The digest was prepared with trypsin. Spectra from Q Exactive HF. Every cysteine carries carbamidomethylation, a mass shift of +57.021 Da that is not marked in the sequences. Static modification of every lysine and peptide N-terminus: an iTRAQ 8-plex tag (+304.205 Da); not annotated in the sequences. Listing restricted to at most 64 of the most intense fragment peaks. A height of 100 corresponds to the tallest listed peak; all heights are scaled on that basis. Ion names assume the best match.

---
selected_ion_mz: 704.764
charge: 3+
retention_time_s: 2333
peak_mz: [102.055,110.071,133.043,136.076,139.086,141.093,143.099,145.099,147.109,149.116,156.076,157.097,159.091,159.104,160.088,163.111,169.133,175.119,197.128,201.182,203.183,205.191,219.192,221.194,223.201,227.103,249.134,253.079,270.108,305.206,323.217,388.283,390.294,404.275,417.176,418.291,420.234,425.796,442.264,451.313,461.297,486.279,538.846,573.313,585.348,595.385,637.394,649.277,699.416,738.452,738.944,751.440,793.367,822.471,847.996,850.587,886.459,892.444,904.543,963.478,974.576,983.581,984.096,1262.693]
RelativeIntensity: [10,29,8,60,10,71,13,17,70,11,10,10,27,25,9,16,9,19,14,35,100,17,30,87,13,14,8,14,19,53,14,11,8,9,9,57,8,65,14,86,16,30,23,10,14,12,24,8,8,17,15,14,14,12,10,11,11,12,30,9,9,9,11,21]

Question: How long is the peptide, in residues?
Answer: Length: 10 residues.

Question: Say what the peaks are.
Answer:
451.313  y1+ +K
637.394  y2+ +W
751.440  y3+ +N
822.471  y4+ +A
1262.693  y8+
847.996  y9++ +K
418.291  b1+ +I
850.587  b2+ +K
425.796  b2++
538.846  b4++ +PE
595.385  b5++ +L
738.452  b8++ +TAN
390.294  a1+
102.055  immonium E
159.091  immonium W

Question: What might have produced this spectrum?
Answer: IKPELTANWK
Confidence in the match: 0.99

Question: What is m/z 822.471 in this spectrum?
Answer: The ion observed at m/z 822.471 is y4+. It represents the last 4 residues (ANWK), charge 1+.